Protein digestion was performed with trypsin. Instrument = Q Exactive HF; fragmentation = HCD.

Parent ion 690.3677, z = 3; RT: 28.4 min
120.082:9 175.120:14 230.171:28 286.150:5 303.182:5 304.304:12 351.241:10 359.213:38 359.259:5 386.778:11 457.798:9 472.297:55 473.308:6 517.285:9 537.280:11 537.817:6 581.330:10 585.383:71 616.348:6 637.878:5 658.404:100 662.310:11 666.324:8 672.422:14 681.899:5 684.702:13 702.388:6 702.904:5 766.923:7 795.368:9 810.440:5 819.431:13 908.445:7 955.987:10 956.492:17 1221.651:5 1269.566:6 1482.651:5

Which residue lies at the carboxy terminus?
Arginine, i.e. R.

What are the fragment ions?
y1 +R	175.120
y2 +Q	303.182
y4 +SF	537.280
y5 +E	666.324
y6 +E	795.368
y7 +I	908.445
y10 +NC(+57.02)S	1269.566
y12 +NV	1482.651
b2^2+ +(+229.16)-K(+229.16)N	351.241
b4^2+ +VN	457.798
b5^2+ +C(+57.02)	537.817
b6^2+ +S	581.330
b7^2+ +I	637.878
b8^2+ +E	702.388
b9^2+ +E	766.923
b10^2+ +S	810.440
y2-NH3	286.150
parent-NH3^3+	684.702
imm. F	120.082
whole tag	230.171

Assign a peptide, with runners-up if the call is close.
(+229.16)-K(+229.16)NVNC(+57.02)SIEESFQR - very strong, 99%

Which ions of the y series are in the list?
y1, y2, y4, y5, y6, y7, y10 and y12.

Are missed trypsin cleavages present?
Missed after K1; count 1.

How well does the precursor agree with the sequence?
theoretical_mz=690.3665; error=+1.7 ppm.

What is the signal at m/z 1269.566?
Peak m/z 1269.566 -> y10: the last 10 residues (NCSIEESFQR), charge 1+.